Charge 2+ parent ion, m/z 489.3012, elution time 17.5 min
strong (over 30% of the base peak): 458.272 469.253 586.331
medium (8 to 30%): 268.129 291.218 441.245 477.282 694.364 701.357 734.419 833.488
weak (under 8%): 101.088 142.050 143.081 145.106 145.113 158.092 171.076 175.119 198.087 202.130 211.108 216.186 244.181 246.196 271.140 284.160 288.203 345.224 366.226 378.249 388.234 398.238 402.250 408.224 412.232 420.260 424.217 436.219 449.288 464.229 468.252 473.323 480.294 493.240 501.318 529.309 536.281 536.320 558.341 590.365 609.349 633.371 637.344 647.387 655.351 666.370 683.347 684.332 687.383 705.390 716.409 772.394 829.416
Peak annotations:
* 291.218 = y1
* 420.260 = y2
* 477.282 = y3
* 590.365 = y4
* 647.387 = y5
* 734.419 = y6
* 244.181 = b1
* 388.234 = b3
* 501.318 = b4
* 558.341 = b5
* 687.383 = b6
* 402.250 = y2-H2O
* 716.409 = y6-H2O
* 216.186 = a1
* 473.323 = a4
* 480.294 = precursor-H2O++
Peptide candidates:
- (+144.10)-VSGLGEK(+144.10) (confidence 0.99)
Modified residues: an iTRAQ 4-plex tag on the N-terminus and an iTRAQ 4-plex tag on K7 | Formula: C37[13C]6H76N10[15N]2O13 | Theoretical neutral mass: 976.5797 Da | Intensity explained: 22% | Cleavages seen: 6 of 6 | From protein: Filamin-A (FLNA, P21333) | Position in protein: 976-982 | Order not shown by the fragments: none

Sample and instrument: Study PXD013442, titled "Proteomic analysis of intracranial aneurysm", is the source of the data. Organism: Homo sapiens. Conditions of this sample: material: brain vessel tissue; groups in itraq mix: control and three intracranial aneurysm subgroups (pooled). The digest was prepared with trypsin. Instrument and fragmentation method: LTQ Orbitrap, HCD.